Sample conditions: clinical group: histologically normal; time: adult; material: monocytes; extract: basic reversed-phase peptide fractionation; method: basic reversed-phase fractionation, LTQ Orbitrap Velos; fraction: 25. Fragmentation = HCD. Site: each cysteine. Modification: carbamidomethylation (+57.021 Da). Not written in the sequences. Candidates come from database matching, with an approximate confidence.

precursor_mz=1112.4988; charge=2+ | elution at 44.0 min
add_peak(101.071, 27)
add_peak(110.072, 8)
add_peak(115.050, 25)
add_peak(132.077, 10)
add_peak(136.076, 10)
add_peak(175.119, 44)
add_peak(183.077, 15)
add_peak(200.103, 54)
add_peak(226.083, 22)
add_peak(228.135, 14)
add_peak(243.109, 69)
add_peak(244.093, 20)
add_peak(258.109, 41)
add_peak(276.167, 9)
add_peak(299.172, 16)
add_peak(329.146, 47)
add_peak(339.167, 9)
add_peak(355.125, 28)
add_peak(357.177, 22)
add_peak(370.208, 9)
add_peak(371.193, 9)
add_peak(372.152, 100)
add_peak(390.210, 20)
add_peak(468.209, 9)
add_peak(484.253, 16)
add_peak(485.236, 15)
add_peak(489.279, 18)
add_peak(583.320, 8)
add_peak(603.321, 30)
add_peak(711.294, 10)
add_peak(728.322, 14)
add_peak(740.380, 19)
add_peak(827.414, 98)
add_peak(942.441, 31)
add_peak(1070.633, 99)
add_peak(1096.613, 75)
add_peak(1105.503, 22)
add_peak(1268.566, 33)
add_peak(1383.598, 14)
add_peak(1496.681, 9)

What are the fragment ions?
175.12 is y1 +R | 276.17 is y2 +T | 390.21 is y3 +N | 489.28 is y4 +V | 603.32 is y5 +N | 740.38 is y6 +H | 827.41 is y7 +S | 942.44 is y8 +D | 1105.50 is y9 +Y | 1268.57 is y10 +Y | 1383.60 is y11 +D | 1496.68 is y12 +L | 115.05 is b1 +[Carbamyl]-A | 243.11 is b2 +Q | 372.15 is b3 +E | 485.24 is b4 +L | 728.32 is b6 +NE | 226.08 is b2-NH3 | 355.13 is b3-NH3 | 468.21 is b4-NH3 | 711.29 is b6-NH3 | 228.14 is internal LN | 244.09 is internal NE | 258.11 is internal QE | 339.17 is internal ELN-H2O | 357.18 is internal ELN | 371.19 is internal QEL | 101.07 is imm. Q | 110.07 is imm. H | 136.08 is imm. Y

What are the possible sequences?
{"[Carbamyl]-AQELNELDYYDSHNVNTR": "very strong"}